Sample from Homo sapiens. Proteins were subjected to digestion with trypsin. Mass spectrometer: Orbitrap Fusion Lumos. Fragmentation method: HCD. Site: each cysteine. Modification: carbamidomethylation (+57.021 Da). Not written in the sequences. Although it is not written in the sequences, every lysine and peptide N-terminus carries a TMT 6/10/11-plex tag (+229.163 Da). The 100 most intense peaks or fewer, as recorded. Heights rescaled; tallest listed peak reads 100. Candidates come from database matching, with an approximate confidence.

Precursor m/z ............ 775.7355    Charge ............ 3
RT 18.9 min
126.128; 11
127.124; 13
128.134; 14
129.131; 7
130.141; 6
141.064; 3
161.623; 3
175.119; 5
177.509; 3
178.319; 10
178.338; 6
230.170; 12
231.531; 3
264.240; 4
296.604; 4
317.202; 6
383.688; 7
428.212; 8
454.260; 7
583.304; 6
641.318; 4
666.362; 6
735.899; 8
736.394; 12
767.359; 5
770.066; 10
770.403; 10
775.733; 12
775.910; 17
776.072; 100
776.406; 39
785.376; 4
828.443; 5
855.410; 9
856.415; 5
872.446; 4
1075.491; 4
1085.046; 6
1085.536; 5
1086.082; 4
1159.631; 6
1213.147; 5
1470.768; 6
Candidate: SHESNAPGSAGGQASEKPR (prob. 90%)
Molecular formula: C90[13C]8H159N29[15N]2O34
Theoretical neutral mass: 2324.1875 Da
Mass error: -1.2 ppm
Matched intensity: 44%
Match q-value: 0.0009
Source protein: Mitotic deacetylase-associated SANT domain protein (MIDEAS, Q6PJG2)
Taxon: Homo sapiens
Order taken from the database: N5-A6, P7-G12, Q13-P18
Peak identities:
126.128,reporter ion
127.124,reporter ion
128.134,reporter ion
129.131,reporter ion
130.141,reporter ion
175.119,y1
230.170,tag ion
317.202,b1
383.688,b5-H2O++
428.212,b6++
454.260,b2
583.304,b3
641.318,b12++
735.899,y13++
736.394,y13++ iso1
767.359,b5-NH3
770.066,precursor-NH3+++
770.403,precursor-NH3+++ iso1
775.733,precursor+++
828.443,y15++
855.410,b6
856.415,b6 iso1
1470.768,y13